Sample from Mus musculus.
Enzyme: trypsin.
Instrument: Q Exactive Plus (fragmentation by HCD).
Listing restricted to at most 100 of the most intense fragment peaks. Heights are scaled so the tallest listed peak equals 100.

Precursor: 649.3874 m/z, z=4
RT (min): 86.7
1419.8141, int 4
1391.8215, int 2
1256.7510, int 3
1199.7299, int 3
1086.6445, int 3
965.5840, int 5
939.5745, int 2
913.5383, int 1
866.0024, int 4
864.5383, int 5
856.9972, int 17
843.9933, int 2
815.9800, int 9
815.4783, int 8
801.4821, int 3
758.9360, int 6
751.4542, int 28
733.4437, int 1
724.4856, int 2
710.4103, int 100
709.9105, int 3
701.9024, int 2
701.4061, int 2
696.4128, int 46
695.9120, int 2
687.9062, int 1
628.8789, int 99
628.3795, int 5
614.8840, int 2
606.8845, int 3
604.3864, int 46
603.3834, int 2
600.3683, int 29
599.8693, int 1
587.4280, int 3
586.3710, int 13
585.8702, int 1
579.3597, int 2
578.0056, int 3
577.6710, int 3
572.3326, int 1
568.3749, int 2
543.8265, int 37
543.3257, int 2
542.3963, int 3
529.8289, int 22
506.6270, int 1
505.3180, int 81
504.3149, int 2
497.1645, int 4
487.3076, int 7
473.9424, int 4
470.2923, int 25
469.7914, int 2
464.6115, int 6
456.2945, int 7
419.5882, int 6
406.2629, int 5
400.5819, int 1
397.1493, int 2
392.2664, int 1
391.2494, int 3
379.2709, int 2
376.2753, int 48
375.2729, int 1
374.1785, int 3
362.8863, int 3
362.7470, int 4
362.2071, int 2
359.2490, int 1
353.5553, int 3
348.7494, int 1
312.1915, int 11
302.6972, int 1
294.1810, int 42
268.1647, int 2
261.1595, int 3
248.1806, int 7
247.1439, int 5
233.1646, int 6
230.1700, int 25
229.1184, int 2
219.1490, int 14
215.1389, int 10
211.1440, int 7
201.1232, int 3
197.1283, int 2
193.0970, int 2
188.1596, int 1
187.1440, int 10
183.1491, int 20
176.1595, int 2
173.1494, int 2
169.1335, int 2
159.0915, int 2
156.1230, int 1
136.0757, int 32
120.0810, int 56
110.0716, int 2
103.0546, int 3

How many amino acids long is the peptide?
Residues: 16.

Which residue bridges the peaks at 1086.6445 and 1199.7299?
Here the gap is 113.0854, a match for leucine or isoleucine (L/I) with its residue mass of 113.0841.

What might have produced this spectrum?
#1 [TMT6plex]-K[TMT6plex]HSQFIGYPITLFVEK[TMT6plex] (99%)

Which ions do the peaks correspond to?
110.07  immonium H
120.08  immonium F
136.08  immonium Y
183.15  internal-PI-CO
187.14  internal-IT-CO
197.13  internal-IT-H2O
201.12  internal-VE-CO
211.14  internal-PI
215.14  internal-IT
219.15  internal-FV-CO
229.12  internal-VE
230.17  tag ion
233.16  internal-FI-CO
247.14  internal-FV
261.16  internal-FI
294.18  y3-NH3++
302.70  y3++
312.19  internal-PIT
359.25  y1-NH3
362.21  internal-TLF
362.75  b2++
362.89  b5+++
376.28  y1
400.58  b6+++
406.26  b3++
419.59  b7+++
470.29  b4++
473.94  b8+++
487.31  y2-H2O
505.32  y2
543.83  b5++
577.67  b11+++
578.01  b11+++ 13C
579.36  y8-H2O++
586.37  y3-H2O
587.43  b1
600.37  b6++
604.39  y3
628.88  b7++
701.41  b8-H2O++
701.90  b8-NH3++
710.41  b8++
724.49  b2
733.44  y4-H2O
751.45  y4
758.94  b9++
815.48  b10++
815.98  b10++ 13C
857.00  b11-H2O++
864.54  y5
866.00  b11++
913.54  b12-H2O++
939.57  b4
965.58  y6
1086.64  b5
1199.73  b6
1256.75  b7
1391.82  a8
1419.81  b8

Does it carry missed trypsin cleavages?
1 missed, following K1.

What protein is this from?
Heat shock protein HSP 90-alpha (Hsp90aa1, P07901), residues 209 to 224.